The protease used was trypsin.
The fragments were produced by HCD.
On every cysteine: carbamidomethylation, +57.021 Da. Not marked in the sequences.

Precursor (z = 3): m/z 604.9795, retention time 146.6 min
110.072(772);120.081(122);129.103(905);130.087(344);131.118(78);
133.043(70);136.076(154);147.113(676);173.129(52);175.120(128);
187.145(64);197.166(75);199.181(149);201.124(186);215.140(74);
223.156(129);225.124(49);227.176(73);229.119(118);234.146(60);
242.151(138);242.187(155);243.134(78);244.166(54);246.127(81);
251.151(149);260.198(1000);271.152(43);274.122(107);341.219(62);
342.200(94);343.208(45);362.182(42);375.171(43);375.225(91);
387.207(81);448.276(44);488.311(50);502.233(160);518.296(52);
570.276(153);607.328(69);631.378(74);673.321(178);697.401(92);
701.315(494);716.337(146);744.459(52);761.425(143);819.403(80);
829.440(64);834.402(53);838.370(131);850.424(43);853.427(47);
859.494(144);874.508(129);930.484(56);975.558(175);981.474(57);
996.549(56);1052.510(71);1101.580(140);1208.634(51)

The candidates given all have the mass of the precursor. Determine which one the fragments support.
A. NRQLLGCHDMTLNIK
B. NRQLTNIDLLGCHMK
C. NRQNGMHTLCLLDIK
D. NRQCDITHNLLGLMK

C (NRQNGMHTLCLLDIK). Count of matched b and y ions: 4 for A, 2 for B, 12 for C and 2 for D.

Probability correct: 0.99
Annotation: H immonium 110.072 | y1-H2O 129.103 | y1-NH3 130.087 | C(cam) immonium 133.043 | y1 147.113 | int TL-CO 187.145 | int LL-CO 199.181 | int LD-CO 201.124 | int TL 215.140 | int LL 227.176 | int LD 229.119 | y2-H2O 242.187 | int LC-CO 246.127 | y2 260.198 | b2 271.152 | int LC 274.122 | int TLC 375.171 | y3 375.225 | int LCL 387.207 | y4 488.311 | int CLLD 502.233 | b5 570.276 | a6 673.321 | b6 701.315 | y6 761.425 | b7 838.370 | y7 874.508 | y8 975.558 | b9 1052.510